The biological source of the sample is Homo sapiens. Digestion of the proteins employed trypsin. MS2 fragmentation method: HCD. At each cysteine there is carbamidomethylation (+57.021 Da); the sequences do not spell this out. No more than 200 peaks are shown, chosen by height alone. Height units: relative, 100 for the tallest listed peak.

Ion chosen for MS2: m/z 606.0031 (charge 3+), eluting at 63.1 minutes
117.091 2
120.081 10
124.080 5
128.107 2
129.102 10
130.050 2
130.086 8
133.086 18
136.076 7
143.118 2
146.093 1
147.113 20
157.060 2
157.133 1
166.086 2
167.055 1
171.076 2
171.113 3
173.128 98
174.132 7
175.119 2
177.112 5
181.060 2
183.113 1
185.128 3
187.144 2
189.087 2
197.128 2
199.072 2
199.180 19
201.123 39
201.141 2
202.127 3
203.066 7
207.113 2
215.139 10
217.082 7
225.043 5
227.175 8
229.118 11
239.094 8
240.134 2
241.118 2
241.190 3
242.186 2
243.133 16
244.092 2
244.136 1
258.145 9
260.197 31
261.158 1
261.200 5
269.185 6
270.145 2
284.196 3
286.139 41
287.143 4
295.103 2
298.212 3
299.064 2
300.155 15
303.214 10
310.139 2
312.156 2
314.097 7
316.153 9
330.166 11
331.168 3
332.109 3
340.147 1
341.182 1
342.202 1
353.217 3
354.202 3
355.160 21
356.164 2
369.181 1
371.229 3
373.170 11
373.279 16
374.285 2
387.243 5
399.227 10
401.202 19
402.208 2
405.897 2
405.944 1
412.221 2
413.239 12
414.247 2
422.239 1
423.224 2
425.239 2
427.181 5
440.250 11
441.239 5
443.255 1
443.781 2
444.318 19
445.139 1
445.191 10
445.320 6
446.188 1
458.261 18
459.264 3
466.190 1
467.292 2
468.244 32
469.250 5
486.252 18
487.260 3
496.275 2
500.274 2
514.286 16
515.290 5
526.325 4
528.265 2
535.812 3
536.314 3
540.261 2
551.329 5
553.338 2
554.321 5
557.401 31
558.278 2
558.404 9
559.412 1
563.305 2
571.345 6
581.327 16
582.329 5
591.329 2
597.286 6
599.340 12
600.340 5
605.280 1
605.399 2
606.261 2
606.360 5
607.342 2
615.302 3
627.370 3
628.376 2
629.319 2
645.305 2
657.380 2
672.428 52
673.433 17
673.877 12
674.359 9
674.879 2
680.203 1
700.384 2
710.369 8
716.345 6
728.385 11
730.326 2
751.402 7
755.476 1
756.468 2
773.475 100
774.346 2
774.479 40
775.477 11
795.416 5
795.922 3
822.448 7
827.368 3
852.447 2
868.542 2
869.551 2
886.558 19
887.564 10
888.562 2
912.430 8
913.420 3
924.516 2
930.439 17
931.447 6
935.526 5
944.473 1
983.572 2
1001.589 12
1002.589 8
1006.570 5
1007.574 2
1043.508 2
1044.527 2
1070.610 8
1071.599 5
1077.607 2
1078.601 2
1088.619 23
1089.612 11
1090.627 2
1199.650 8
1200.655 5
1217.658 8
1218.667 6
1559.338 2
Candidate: SLDGLLESDLTDLAILK [firm]
Modifications: none; Monoisotopic mass: 1814.9877 Da; Share of listed intensity explained: 76%; Bonds covered: 15 of 16; Source protein: FAD-dependent oxidoreductase domain-containing protein 2 (FOXRED2, Q8IWF2); Protein positions: 274-290; Precursor neutral mass: 1814.987 Da; Stretches of unproven order: S1-L2
Peak annotations: {"129.102": "y1-H2O", "130.086": "y1-NH3", "143.118": "GL-CO internal", "147.113": "y1", "157.133": "LA-CO internal", "171.113": "GL internal", "173.128": "a2", "174.132": "a2 isotope", "183.113": "b2-H2O", "185.128": "LA internal", "187.144": "y3^2+", "189.087": "ES-CO internal", "197.128": "LT-H2O internal", "199.072": "ES-H2O internal", "199.180": "LL-CO internal", "201.123": "b2", "202.127": "b2 isotope", "203.066": "SD internal", "215.139": "LT internal", "217.082": "ES internal", "227.175": "LL internal", "229.118": "LD internal", "242.186": "y2-H2O", "243.133": "LE internal", "244.136": "LE internal isotope", "260.197": "y2", "261.200": "y2 isotope", "284.196": "GLL internal", "286.139": "LDG internal", "287.143": "LDG internal isotope", "298.212": "LAI internal", "300.155": "DLA internal", "312.156": "LES-H2O internal", "314.097": "ESD-H2O internal", "316.153": "b3", "330.166": "LES internal", "331.168": "LES internal isotope", "332.109": "ESD internal", "355.160": "b4-H2O", "356.164": "b4-H2O isotope", "373.170": "b4", "373.279": "y3", "374.285": "y3 isotope", "387.243": "y7^2+", "399.227": "LDGL internal", "401.202": "TDLA internal", "402.208": "TDLA internal isotope", "413.239": "GLLE internal", "443.781": "y8^2+", "444.318": "y4", "445.191": "LESD internal", "445.320": "y4 isotope", "458.261": "a5", "459.264": "a5 isotope", "468.244": "b5-H2O", "469.250": "b5-H2O isotope", "486.252": "b5", "535.812": "y10-H2O^2+", "536.314": "y10-H2O^2+ isotope", "557.401": "y5", "558.404": "y5 isotope", "559.412": "y5 2nd isotope", "571.345": "a6", "581.327": "b6-H2O", "582.329": "b6-H2O isotope", "599.340": "b6", "600.340": "b6 isotope", "672.428": "y6", "673.433": "y6 isotope", "700.384": "a7", "710.369": "b7-H2O", "728.385": "b7", "773.475": "y7", "774.479": "y7 isotope", "775.477": "y7 2nd isotope", "868.542": "y8-H2O", "886.558": "y8", "887.564": "y8 isotope", "888.562": "y8 2nd isotope", "912.430": "b9-H2O", "930.439": "b9", "931.447": "b9 isotope", "983.572": "y9-H2O", "1001.589": "y9", "1002.589": "y9 isotope", "1070.610": "y10-H2O", "1071.599": "y10-NH3", "1088.619": "y10", "1089.612": "y10 isotope", "1199.650": "y11-H2O", "1200.655": "y11-H2O isotope", "1217.658": "y11", "1218.667": "y11 isotope"}